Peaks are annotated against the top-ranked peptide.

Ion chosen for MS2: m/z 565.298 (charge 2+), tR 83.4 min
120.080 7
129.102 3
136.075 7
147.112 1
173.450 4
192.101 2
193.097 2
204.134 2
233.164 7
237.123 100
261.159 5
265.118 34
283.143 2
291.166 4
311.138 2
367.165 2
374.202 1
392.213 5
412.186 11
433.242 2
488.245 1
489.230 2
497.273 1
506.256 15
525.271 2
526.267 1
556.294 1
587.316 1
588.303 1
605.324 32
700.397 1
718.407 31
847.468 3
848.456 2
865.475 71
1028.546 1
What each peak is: 147.11 y_1 +K, 204.13 y_2 +G, 865.48 y_8, 433.24 y_8 2+, 1028.55 y_9 +Y, 265.12 b_2 +TY, 129.10 y_1-H2O, 847.47 y_8-H2O, 848.46 y_8-NH3, 506.26 y_9-NH3 2+, 237.12 a_2, 556.29 p-H2O 2+, 120.08 imm. F, 136.08 imm. Y
Assignment: TYKLSFEGGK, 98%
Modifications: none
Elemental formula: C52H80N12O16
Calculated monoisotopic mass: 1128.5815 Da
Bonds covered: 4 of 9
Species: [Clostridium] asparagiforme

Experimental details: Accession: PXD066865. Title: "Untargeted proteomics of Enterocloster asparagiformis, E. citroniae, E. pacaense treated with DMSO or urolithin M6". Digestion protease: trypsin. Data were collected on Orbitrap Fusion.